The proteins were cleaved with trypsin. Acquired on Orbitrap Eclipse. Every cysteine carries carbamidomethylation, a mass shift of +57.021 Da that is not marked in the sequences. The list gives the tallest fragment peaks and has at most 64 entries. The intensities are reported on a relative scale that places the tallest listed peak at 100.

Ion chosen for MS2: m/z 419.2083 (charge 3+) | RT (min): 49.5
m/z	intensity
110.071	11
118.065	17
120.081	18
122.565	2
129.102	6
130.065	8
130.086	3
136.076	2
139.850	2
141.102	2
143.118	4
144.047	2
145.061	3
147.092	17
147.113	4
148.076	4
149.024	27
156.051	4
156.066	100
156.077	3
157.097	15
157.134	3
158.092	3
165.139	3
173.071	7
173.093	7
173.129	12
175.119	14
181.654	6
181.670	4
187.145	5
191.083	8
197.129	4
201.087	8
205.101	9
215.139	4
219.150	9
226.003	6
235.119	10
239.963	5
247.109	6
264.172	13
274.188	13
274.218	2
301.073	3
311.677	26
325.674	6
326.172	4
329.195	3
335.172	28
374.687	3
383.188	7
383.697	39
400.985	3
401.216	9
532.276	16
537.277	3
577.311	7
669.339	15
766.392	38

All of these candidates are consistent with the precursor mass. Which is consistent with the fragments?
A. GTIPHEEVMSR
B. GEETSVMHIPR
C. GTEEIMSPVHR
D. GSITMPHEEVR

D: GSITMPHEEVR.

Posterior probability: 99%
Peaks accounted for: 110.07 is immonium H; 145.06 is b(2); 158.09 is y(1)-NH3; 175.12 is y(1); 274.19 is y(2); 335.17 is y(5)²⁺; 374.69 is y(6)-H2O²⁺; 383.70 is y(6)²⁺; 532.28 is y(4); 669.34 is y(5); 766.39 is y(6)